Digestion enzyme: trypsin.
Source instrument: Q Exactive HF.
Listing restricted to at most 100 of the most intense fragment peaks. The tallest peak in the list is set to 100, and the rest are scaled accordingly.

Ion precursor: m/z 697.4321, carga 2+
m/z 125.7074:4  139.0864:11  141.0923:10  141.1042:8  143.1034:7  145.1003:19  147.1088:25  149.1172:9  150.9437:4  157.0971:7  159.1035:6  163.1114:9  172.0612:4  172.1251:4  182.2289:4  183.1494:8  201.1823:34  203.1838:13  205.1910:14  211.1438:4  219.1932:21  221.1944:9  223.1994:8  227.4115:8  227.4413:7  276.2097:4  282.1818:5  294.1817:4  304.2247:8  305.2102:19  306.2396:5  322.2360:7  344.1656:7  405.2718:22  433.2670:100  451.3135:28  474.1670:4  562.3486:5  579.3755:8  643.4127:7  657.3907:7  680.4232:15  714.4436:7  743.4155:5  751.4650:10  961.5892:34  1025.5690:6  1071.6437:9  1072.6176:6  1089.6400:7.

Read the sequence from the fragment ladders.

Precursor m/z 697.4321, charge 2+, neutral mass 1392.850 Da.

Start at 19.018 (water plus a proton) and follow the y series from the C-terminus:
y1 451.3135: +432.2957 = K(+304.21)
y2 579.3755: +128.0620 = Q
y3 680.4232: +101.0477 = T
y4 751.4650: +71.0418 = A
y6 961.5892: +210.1242 = tentatively L/I + P, order unknown
Delta mass, final y ion to intact peptide (MH+): 432.27 = Q with the terminal +304.21

b ladder as read from the N-terminus, with a proton (1.007) as the base:
b1 433.2670: +432.2597 = Q with the terminal +304.21
b3 643.4127: +210.1457 = tentatively L/I + P, order unknown
b4 714.4436: +71.0309 = A
From the final b ion to the full peptide (MH+, water subtracted): 661.40 = an unassigned stretch

That gives [iTRAQ8plex]-Q<210.1457>ATQK[iTRAQ8plex]; these steps do not settle the rest.

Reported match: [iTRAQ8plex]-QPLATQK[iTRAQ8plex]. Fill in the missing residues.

210.1457: PL, 210.137 by calculation
Calculated mass 1392.855 Da; observed 1392.850 Da.

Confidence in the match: fairly high
Assigned peaks: b1 433.2670; y6 961.5892; y1 451.3135; a1 405.2718; intact tag 305.2102; y3 680.4232; y4 751.4650; y2 579.3755; b4 714.4436; b3 643.4127; y2-NH3 562.3486; internal PLA 282.1818